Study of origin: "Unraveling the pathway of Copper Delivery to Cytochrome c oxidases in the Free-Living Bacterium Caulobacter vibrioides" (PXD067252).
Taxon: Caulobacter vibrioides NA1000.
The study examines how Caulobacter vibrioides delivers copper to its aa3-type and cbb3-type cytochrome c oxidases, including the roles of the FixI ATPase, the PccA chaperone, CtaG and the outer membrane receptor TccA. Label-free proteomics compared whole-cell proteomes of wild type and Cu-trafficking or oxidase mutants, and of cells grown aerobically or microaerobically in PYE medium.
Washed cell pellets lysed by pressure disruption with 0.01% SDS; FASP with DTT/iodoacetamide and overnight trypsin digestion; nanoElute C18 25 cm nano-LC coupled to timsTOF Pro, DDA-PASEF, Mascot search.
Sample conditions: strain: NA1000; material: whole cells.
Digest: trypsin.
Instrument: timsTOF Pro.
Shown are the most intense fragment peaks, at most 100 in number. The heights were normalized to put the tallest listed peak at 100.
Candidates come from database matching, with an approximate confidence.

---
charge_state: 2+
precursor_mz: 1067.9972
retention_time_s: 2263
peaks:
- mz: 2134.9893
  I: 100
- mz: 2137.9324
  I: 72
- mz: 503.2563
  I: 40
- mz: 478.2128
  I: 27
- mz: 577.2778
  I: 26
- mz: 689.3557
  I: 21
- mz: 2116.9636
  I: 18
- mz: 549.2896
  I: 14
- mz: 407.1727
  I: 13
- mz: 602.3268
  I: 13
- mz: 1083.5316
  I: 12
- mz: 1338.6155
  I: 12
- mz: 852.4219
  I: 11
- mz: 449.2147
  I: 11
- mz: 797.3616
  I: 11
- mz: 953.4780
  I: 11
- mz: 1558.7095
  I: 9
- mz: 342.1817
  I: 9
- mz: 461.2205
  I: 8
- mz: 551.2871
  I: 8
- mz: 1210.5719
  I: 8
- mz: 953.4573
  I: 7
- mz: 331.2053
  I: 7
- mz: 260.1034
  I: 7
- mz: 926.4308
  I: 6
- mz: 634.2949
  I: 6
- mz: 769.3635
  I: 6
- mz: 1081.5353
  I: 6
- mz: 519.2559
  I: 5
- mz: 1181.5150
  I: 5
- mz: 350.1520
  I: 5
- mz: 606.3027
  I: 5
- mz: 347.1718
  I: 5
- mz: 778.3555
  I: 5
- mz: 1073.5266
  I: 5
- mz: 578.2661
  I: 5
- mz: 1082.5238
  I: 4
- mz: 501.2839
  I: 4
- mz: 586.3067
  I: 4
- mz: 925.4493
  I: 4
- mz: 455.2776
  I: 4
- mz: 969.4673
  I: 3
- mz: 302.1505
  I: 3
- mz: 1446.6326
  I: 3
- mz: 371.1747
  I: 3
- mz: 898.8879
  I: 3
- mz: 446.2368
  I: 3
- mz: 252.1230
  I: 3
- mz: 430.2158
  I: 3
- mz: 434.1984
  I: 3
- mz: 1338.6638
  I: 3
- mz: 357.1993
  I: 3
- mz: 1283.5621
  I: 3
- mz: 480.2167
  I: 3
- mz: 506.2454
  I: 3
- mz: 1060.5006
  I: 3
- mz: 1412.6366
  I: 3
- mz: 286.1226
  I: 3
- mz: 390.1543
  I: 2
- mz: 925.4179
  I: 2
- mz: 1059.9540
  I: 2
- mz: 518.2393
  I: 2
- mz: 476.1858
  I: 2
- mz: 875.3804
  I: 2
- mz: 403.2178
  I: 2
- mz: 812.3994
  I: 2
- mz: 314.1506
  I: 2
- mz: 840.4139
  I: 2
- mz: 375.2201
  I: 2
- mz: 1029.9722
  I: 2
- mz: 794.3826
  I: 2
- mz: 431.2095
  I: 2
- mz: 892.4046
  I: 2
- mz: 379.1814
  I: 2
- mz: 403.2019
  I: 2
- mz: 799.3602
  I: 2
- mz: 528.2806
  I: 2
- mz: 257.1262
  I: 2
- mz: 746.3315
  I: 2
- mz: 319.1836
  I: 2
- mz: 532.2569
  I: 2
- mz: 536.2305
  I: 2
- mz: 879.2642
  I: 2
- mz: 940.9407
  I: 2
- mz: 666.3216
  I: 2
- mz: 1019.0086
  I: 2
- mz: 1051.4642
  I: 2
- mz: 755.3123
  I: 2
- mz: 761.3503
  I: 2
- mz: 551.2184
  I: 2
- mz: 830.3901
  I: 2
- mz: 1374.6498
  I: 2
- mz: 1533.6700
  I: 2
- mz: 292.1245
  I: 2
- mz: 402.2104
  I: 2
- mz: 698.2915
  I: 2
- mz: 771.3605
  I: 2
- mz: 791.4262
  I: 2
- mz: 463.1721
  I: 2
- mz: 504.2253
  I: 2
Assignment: GAMFAVGYQEQTYSVGDVGR
Certainty: 99%
Mods: none; Calculated mass: 2133.9790 Da; Mass error: +0.4 ppm; Share of listed intensity explained: 52%; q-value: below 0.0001; Neutral mass: 2133.980 Da
Peak labels: 260.1034: b3, 331.2053: y3, 350.1520: int. AMF, 379.1814: a4, 407.1727: b4, 446.2368: y4, 478.2128: b5, 503.2563: y5, 532.2569: y10-H2O++, 577.2778: b6, 602.3268: y6, 606.3027: a7, 634.2949: b7, 689.3557: y7, 769.3635: a8, 771.3605: y14-NH3++, 797.3616: b8, 852.4219: y8, 925.4179: b9, 953.4780: y9, 1081.5353: y10, 1210.5719: y11, 1283.5621: b12, 1338.6155: y12, 1446.6326: b13, 1533.6700: b14, 1558.7095: y14, 2134.9893: p